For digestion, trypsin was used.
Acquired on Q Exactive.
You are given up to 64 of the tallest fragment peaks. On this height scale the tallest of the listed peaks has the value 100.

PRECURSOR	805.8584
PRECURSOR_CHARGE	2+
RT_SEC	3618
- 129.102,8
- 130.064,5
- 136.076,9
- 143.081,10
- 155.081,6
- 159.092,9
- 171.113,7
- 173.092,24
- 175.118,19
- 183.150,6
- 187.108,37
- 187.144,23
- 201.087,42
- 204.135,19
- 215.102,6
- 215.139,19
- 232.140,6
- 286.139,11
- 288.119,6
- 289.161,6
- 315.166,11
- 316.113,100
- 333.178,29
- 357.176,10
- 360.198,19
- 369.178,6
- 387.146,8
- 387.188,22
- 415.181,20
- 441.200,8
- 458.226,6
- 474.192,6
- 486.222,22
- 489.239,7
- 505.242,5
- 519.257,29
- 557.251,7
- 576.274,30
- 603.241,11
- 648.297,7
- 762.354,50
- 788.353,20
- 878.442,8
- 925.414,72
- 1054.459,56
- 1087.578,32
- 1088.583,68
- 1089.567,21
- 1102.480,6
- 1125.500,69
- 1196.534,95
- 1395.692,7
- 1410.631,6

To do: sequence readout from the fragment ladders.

Precursor m/z 805.8584 at 2+ works out to 1609.702 Da neutral mass.

y ions, from the C-terminus, starting at water plus a proton (19.018):
y1 175.118: +156.100 = R
y2 232.140: +57.022 = G
y3 289.161: +57.021 = G
y4 360.198: +71.037 = A
y5 489.239: +129.041 = E
y6 576.274: +87.035 = S
y7 762.354: +186.080 = W
y8 925.414: +163.060 = Y
y9 1054.459: +129.045 = E
y10 1125.500: +71.041 = A
y11 1196.534: +71.034 = A
y13 1410.631: +214.097 = possibly D + V (order not shown)
From the final y ion to the full peptide (MH+): 200.08 = possibly A + E (order not shown)

b ions: N-terminus first, starting mass one proton (1.007):
b2 201.087: +200.080 = possibly A + E (order not shown)
b3 316.113: +115.026 = D
b4 415.181: +99.068 = V
b5 486.222: +71.041 = A
b6 557.251: +71.029 = A

So far the sequence reads [200.080]DVAAEYWSEAGGR, with masses in place of the unread parts.

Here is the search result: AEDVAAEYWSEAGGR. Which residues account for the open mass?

200.080: AE, 200.080 by calculation
The whole peptide comes to 1609.701 Da, against 1609.702 measured.

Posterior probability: 99%
Peaks accounted for:
- immonium Y, 136.076
- int AA, 143.081
- immonium W, 159.092
- int VA, 171.113
- a2, 173.092
- y1, 175.118
- int DV-CO, 187.108
- b2, 201.087
- int DV, 215.102
- y2, 232.140
- int DVA, 286.139
- a3, 288.119
- y3, 289.161
- b3, 316.113
- int DVAA, 357.176
- y4, 360.198
- a4, 387.188
- b4, 415.181
- a5, 458.226
- b5, 486.222
- y5, 489.239
- b6, 557.251
- y6, 576.274
- y12++, 648.297
- y7, 762.354
- y8, 925.414
- y9, 1054.459
- y10, 1125.500
- y11, 1196.534
- y13, 1410.631